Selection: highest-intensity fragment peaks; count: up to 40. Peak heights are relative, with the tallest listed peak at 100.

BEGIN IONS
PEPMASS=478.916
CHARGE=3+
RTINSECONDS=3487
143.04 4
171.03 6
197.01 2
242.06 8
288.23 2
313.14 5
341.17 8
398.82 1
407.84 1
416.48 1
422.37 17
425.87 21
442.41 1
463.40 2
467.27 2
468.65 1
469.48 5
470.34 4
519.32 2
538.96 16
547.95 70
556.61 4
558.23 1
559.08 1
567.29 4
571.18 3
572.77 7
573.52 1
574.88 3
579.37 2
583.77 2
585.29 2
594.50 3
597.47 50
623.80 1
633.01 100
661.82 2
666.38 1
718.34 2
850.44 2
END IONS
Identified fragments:
y2 288.23
y5 579.37
y8 850.44
y8(2+) 425.87
y10(2+) 547.95
y11(2+) 597.47
y12(2+) 633.01
y12(3+) 422.37
b2 171.03
b3 242.06
b4 341.17
b6 585.29
y10-H2O(2+) 538.96
b6-H2O 567.29
a2 143.04
Candidates, best first: {"GLAVEDPSSPHGLR": "99%"}
Modifications: none
Chemical formula: C61H99N19O21
Theoretical neutral mass: 1433.7263 Da
Explained intensity: 84%
Observed mass: 1433.726 Da
Stretches of unproven order: G1-L2, E5-D6, P7-S9, P10-G12, L13-R14

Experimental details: Source organism: Lathyrus oleraceus. The study compares root proteome responses of a highly symbiotically responsive pea genotype (k-8274) and a low-responsive genotype (k-3358) grown in non-sterile soil. Plants were left uninoculated, given mineral nitrogen, inoculated with rhizobia, or co-inoculated with rhizobia and arbuscular mycorrhizal fungi, and roots were harvested after four weeks. This deposit holds only a subset of runs (control and rhizobia plus AMF). Roots ground frozen, phenol extraction with methanol/ammonium acetate precipitation, TCEP/iodoacetamide, trypsin digestion, C18 stage-tip cleanup; label-free nanoLC (PepMap C18) DDA on LTQ-Orbitrap XL. Experimental condition: strain: k-3358 (low responsive); material: root; treatment: non-inoculated control; time: 4 weeks growth; medium: non-sterile soil. The digesting enzyme was trypsin. Fragmentation used: CID. Fragment masses are of low resolution, good to about 0.5 m/z.